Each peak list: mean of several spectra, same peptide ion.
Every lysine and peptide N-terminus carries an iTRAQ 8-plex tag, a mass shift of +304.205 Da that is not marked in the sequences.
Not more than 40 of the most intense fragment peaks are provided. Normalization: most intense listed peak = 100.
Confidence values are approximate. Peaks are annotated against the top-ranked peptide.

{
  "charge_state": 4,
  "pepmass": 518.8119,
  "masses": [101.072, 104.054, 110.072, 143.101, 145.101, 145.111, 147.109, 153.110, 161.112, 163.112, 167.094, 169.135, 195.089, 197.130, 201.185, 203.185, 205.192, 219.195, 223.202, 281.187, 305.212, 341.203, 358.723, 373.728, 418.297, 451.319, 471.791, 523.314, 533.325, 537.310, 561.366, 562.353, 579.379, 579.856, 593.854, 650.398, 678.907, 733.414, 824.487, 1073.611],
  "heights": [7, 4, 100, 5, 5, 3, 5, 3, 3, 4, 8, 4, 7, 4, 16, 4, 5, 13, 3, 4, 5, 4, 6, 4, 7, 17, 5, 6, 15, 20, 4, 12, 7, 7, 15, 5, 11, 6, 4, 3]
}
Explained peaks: 101.072: imm. Q, 104.054: imm. M, 110.072: imm. H, 167.094: internal GH-28, 169.135: internal PV-28, 195.089: internal GH, 197.130: internal PV, 305.212: tag ion, 358.723: y3^2, 373.728: b4^2, 418.297: b1, 451.319: y1, 471.791: b6^2, 533.325: b2, 537.310: b7^2, 561.366: y2-18, 562.353: a3, 579.379: y2, 593.854: b8^2, 650.398: b9^2, 678.907: b10^2, 1073.611: b7
Matches:
1) LDGRPVMIIGHQK | 99%
Mods: only the fixed ones
Elemental formula: C78[13C]14H158N26[15N]2O23S
From protein: Acetyl-coenzyme A carboxylase carboxyl transferase subunit alpha (accA, P0ABD5)
Residues the ladder does not order: G3-R4, P5-V6

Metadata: Sample source (organism): Escherichia coli. The technique used to fragment the peptides was HCD.